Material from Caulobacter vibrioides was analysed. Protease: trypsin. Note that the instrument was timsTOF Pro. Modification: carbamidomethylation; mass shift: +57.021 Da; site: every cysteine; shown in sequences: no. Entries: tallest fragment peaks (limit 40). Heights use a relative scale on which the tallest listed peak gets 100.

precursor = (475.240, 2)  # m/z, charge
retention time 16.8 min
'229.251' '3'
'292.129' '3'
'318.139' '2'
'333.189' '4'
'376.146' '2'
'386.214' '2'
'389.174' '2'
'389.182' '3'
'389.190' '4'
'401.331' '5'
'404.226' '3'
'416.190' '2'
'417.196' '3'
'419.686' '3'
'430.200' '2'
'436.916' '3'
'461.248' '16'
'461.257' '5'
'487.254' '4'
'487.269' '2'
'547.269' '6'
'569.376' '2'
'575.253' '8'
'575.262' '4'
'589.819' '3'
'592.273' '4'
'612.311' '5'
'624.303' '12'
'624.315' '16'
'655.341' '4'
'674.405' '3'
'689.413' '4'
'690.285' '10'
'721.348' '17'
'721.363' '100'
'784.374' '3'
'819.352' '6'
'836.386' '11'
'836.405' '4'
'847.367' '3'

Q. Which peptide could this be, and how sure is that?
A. LDPGQTYR
Probability correct: 95%
Alternatives: none

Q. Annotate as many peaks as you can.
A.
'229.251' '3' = n/a
'292.129' '3' = n/a
'318.139' '2' = n/a
'333.189' '4' = n/a
'376.146' '2' = n/a
'386.214' '2' = n/a
'389.174' '2' = n/a
'389.182' '3' = n/a
'389.190' '4' = n/a
'401.331' '5' = n/a
'404.226' '3' = n/a
'416.190' '2' = n/a
'417.196' '3' = n/a
'419.686' '3' = n/a
'430.200' '2' = n/a
'436.916' '3' = n/a
'461.248' '16' = n/a
'461.257' '5' = n/a
'487.254' '4' = n/a
'487.269' '2' = n/a
'547.269' '6' = n/a
'569.376' '2' = n/a
'575.253' '8' = n/a
'575.262' '4' = n/a
'589.819' '3' = n/a
'592.273' '4' = n/a
'612.311' '5' = b6
'624.303' '12' = n/a
'624.315' '16' = y5
'655.341' '4' = n/a
'674.405' '3' = n/a
'689.413' '4' = n/a
'690.285' '10' = n/a
'721.348' '17' = n/a
'721.363' '100' = y6
'784.374' '3' = n/a
'819.352' '6' = y7-NH3
'836.386' '11' = y7
'836.405' '4' = n/a
'847.367' '3' = n/a

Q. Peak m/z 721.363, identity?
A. The annotation at m/z 721.363 is y6, which stands for the last 6 residues (PGQTYR), charge 1+.

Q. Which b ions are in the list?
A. b6.

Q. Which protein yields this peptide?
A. Aldose 1-epimerase (CA606_06120, A0A290MIQ9), residues 360 to 367.